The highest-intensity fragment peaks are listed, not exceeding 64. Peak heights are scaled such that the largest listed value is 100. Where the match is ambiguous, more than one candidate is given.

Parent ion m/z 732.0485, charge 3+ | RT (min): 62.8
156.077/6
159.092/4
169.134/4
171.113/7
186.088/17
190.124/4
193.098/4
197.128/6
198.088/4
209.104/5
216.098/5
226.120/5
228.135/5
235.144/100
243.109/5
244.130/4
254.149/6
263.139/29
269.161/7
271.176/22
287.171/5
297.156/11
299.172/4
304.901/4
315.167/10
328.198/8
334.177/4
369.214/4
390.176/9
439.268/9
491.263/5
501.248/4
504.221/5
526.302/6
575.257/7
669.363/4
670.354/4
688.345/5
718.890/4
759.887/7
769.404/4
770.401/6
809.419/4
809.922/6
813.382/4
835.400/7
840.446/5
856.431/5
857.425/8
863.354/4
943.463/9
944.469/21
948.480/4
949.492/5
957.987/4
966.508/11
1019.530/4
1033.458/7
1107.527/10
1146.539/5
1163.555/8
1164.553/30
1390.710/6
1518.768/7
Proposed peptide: YVAGSVVGAGADKALFIANHAY
Confidence: 99%
Precursor mass error: +0.8 ppm
Share of listed intensity explained: 49%
Bond coverage: 11 of 21
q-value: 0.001
Protein's organism: Hermetia illucens
Measured neutral mass: 2193.124 Da
Peak labels: 186.088 int(GAG), 198.088 int(AGS-H2O), 216.098 int(AGS), 226.120 int(GSV-H2O), 228.135 int(VAG), 235.144 a2, 244.130 int(GSV), 263.139 b2, 299.172 int(IAN), 315.167 int(ADK), 334.177 b3, 390.176 y3, 504.221 y4, 575.257 y5, 688.345 y6, 759.887 y15(2+), 809.419 y16(2+), 809.922 y16(2+) 13C, 835.400 y7, 957.987 y20-NH3(2+), 966.508 y20(2+), 1019.530 y9, 1390.710 y13, 1518.768 y15

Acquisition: The analysed material came from Hermetia illucens. The sample: material: whole larvae; time: fifth-instar larvae, 24 h after challenge; treatment: untreated control; extract: 8 M urea lysate, ultrafiltration filtrate (peptides). Protease digestion: not performed. Fragmentation was carried out by HCD, with Q Exactive HF-X as the instrument.